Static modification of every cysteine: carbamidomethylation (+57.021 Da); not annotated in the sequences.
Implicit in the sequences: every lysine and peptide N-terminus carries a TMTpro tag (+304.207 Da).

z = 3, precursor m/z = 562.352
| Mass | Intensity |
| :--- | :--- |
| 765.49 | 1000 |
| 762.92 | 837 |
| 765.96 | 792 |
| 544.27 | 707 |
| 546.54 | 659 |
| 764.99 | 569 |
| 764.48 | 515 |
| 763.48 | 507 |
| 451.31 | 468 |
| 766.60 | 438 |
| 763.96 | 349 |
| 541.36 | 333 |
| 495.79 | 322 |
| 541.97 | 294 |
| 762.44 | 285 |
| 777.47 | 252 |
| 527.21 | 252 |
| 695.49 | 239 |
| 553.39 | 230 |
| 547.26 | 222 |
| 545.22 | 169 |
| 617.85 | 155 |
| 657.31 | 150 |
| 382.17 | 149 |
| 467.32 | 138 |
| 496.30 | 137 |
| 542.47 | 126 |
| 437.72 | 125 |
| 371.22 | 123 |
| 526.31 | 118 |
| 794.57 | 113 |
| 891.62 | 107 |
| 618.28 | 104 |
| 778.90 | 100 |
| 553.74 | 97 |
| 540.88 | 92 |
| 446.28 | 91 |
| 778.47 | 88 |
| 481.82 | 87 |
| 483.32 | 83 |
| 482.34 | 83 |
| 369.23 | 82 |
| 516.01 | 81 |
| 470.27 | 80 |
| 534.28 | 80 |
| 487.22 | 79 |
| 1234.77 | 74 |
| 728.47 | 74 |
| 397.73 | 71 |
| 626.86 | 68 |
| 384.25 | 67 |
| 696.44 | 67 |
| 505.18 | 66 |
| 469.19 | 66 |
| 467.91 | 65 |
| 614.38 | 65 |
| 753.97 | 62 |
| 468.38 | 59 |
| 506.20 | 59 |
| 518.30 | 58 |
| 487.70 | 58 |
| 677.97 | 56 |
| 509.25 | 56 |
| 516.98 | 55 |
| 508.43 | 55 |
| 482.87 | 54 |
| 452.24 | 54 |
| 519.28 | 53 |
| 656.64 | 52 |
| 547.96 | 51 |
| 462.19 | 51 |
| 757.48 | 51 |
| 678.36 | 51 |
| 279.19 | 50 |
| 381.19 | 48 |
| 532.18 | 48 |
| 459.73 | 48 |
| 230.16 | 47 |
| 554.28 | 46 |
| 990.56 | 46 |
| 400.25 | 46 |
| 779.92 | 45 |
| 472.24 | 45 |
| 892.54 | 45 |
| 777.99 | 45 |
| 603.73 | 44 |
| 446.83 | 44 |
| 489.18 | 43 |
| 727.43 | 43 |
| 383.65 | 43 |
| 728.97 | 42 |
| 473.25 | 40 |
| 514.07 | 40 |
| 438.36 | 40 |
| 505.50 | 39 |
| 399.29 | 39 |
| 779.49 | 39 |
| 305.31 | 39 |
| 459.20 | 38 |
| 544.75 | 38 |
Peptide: RIGYPVMIK
Confidence in the match: 0.80
Explained peaks: b5++ or y5++ (446.28); y1 (451.31); y1 M+1 (452.24); b6++ (495.79); a2 or y2-H2O (546.54); b3-NH3 (614.38); b8++ (617.85); y3 (695.49); y3 M+1 (696.44); y4-NH3 or b4-NH3 (777.47); y4 or b4 (794.57); y5 or b5 (891.62); b6 (990.56); b8 (1234.77)

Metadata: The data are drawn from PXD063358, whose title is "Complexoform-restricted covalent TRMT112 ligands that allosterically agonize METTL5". Source organism: Homo sapiens. Sample conditions: strain: Ramos; material: cells; extract: streptavidin enrichment of probe-labelled proteins (protein-directed ABPP); method: TMT multiplex, MS3, Orbitrap; multiplexed conditions: DMSO or competitors FWG-1A, FWG-1B, FWG-2A, FWG-2B (50 µM, 3 h) followed by alkyne probes FWG-3A, FWG-3B, FWG-4A, FWG-4B (10 µM, 1 h); fraction: 03. Protease for the digest: trypsin. Fragmentation used: CID. Fragment masses are of low resolution, good to about 0.5 m/z.